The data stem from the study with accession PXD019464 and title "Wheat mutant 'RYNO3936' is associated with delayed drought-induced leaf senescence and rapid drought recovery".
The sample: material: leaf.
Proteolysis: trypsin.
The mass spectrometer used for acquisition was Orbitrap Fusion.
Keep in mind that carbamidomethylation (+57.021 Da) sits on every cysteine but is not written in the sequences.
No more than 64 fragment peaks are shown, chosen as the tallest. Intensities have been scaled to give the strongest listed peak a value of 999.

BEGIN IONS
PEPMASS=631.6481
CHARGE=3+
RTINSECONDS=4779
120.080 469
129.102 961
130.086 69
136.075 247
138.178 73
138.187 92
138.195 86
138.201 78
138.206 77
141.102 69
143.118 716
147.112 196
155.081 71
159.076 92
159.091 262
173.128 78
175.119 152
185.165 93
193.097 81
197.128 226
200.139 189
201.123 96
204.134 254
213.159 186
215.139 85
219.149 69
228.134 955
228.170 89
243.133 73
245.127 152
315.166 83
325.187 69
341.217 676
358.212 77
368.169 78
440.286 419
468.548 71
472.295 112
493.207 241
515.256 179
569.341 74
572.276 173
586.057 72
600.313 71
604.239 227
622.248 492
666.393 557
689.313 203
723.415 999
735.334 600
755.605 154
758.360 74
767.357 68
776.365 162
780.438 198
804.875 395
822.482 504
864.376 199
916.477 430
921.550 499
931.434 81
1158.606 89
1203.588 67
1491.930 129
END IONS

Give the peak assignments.
120.080,imm. F
129.102,y1-H2O
130.086,y1-NH3
147.112,y1
204.134,y2
228.134,b4-NH3^2+
228.170,b2
315.166,y3-H2O
358.212,PFI internal
368.169,y6^2+
472.295,b4
493.207,y4
604.239,y5-H2O
622.248,y5
689.313,PFITDD internal
735.334,y6
864.376,y7
916.477,b8
1158.606,b10

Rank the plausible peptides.
KVPFITDDLEIECEGK
Match confidence: confident, 99%

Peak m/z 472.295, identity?
The signal at m/z 472.295 corresponds to b4, namely the first 4 residues (KVPF), charge 1+.